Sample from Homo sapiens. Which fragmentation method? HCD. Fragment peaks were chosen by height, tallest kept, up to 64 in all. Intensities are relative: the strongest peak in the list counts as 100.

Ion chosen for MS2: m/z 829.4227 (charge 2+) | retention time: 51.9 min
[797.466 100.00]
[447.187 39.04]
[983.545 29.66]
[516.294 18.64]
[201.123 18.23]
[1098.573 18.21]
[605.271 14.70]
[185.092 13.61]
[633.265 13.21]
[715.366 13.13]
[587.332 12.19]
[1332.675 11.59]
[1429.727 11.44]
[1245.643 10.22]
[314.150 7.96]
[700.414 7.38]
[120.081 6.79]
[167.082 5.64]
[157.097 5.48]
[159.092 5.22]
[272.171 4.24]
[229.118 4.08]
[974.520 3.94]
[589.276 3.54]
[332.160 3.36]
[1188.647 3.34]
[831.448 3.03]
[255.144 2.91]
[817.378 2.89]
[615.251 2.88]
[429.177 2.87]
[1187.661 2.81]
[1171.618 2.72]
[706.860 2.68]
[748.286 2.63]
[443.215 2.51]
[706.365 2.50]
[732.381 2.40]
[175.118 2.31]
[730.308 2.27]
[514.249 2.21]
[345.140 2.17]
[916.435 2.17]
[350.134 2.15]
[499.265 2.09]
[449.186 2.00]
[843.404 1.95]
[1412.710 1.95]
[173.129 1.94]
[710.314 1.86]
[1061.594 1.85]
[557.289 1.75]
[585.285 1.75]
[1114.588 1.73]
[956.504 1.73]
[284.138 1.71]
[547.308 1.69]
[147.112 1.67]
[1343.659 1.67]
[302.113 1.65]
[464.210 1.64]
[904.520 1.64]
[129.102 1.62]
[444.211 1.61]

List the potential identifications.
1. DIPSFDWPIAPFPR | secure, 99%

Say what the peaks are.
120.081  Imm-F
157.097  internal PS-CO
159.092  Imm-W
167.082  internal PS-H2O
175.118  y1
185.092  internal PS
201.123  a2
229.118  b2
255.144  y2-NH3
272.171  y2
284.138  internal WP
302.113  internal DW
314.150  internal PSF-H2O
332.160  internal PSF
350.134  internal SFD
447.187  internal PSFD
499.265  y4-NH3
516.294  y4
587.332  y5
633.265  internal PSFDW
700.414  y6
706.365  y12-H2O^2
706.860  y12-NH3^2
715.366  y12^2
797.466  y7
983.545  y8
1098.573  y9
1245.643  y10
1332.675  y11
1412.710  y12-NH3
1429.727  y12

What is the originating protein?
4-aminobutyrate aminotransferase, mitochondrial (ABAT, P80404), residues 237 to 250.

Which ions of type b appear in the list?
b2.